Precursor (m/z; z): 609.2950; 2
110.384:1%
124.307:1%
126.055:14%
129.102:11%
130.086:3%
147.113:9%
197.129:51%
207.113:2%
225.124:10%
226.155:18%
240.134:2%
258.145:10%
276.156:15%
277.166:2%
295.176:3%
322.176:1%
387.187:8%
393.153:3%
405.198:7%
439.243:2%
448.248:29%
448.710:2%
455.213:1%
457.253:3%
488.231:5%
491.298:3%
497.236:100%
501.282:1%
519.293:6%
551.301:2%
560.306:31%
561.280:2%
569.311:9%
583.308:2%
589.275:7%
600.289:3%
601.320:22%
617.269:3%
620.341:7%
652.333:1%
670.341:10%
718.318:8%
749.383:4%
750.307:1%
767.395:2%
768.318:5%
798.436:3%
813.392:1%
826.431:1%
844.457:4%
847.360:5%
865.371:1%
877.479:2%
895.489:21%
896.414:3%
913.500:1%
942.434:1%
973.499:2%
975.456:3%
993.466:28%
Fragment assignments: y1 at 147.113; y2 at 276.156; y3 at 405.198; y5 at 601.320; b5 at 617.269; b7 at 813.392; b8 at 942.434; y1-H2O at 129.102; y1-NH3 at 130.086; y2-H2O at 258.145; y3-H2O at 387.187; y5-H2O at 583.308; b5-H3PO4 at 519.293; b8-H3PO4 at 844.457; b9-H3PO4 at 973.499; a3 at 295.176; a5 at 589.275; precursor-H3PO4(2+) at 560.306; precursor-H2O(2+) at 600.289; PVEE internal at 455.213
Proposed peptide: QPPT(ph)LPVEEK
Est. probability: 75%
Close rivals: another sequence or form (confidence 25%)
Measured neutral mass: 1216.575 Da

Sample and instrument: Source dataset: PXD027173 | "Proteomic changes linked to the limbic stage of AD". This one is from Homo sapiens. Recorded for this sample: material: brain tissue, entorhinal cortex; clinical group: Alzheimer's disease (Braak stage III-IV); extract: Fe(III)-IMAC phosphopeptide enrichment. Digestion: trypsin. Mass spectrometer Q Exactive HF, fragmentation HCD.